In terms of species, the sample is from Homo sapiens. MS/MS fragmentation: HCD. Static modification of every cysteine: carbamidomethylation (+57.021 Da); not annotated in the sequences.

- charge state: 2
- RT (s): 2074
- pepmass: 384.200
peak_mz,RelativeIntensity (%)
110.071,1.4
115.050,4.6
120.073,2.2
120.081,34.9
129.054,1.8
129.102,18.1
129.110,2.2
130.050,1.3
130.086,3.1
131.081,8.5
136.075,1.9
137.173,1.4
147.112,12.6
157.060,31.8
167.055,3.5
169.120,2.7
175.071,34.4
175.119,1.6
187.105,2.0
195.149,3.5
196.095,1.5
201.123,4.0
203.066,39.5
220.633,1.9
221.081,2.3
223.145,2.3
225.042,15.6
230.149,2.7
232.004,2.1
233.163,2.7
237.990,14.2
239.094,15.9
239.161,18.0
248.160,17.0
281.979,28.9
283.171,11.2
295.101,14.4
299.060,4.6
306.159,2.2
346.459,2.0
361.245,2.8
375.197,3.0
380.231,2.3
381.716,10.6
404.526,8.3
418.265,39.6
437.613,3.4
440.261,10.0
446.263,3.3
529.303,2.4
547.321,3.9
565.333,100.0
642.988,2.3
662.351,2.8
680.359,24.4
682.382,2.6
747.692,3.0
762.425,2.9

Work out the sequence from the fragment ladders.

From precursor m/z 384.200 and charge 2+, the neutral mass comes to 766.385 Da.

y fragments, read from the C-terminus, starting with one water and one proton (19.018):
y1 147.112: +128.094 = K
y2 248.160: +101.048 = T
y3 361.245: +113.085 = L/I
y4 418.265: +57.020 = G
y5 565.333: +147.068 = F
y6 680.359: +115.026 = D
Whole peptide (MH+) minus the last y ion: 87.03 = S

Matched peptide: SDFGLTK. Calculated mass: 766.386 Da. The steps do not tell L from I, so the letters chosen there are not shown by the ladders.

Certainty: almost certain
Peak annotations: 120.081 = F immonium | 129.102 = y1-H2O | 130.086 = y1-NH3 | 147.112 = y1 | 175.071 = a2 | 201.123 = y4-NH3^2 | 203.066 = b2 | 230.149 = y2-H2O | 248.160 = y2 | 283.171 = y5^2 | 361.245 = y3 | 375.197 = p-H2O^2 | 418.265 = y4 | 547.321 = y5-H2O | 565.333 = y5 | 662.351 = y6-H2O | 680.359 = y6